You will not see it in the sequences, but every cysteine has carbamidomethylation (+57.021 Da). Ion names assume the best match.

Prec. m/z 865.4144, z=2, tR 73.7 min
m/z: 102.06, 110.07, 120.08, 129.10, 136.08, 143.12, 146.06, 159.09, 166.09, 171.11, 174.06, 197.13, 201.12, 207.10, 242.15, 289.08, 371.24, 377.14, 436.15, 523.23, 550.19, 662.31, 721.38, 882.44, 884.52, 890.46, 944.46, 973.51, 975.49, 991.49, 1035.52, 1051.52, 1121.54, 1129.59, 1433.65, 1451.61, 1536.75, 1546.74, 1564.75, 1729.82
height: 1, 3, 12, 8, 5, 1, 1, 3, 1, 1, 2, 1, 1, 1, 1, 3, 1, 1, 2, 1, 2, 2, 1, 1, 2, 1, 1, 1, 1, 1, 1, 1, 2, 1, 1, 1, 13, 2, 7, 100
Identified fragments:
mz,ion
166.09,y1
721.38,y13^2
174.06,b1
289.08,b2
436.15,b3
550.19,b4
1121.54,b9
662.31,b11^2
1564.75,b14
1433.65,b13-18
1546.74,b14-18
146.06,a1
1536.75,a14
1729.82,precursor
120.08,imm F
Leading candidate: (ac)-MDFNMKKLASDAGIF
ID confidence: very strong, 99%
PTMs: acetylation on the N-terminus
Mass error: -4.2 ppm
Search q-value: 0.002
From protein: Endophilin-B2 (Sh3glb2, Q8R3V5)
Location: 1-15
Taxon: Mus musculus
Observed mass: 1728.814 Da
Order not fixed by the main ion series: M5-A9, S10-D11, A12-I14

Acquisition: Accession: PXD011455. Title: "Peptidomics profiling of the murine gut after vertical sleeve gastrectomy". The sample comes from Mus musculus. Recorded for this sample: extract: 80% acetonitrile supernatant, HLB solid phase extraction, reduced and alkylated peptides. No protease digestion was performed before the peptides were measured. Recorded on Q Exactive.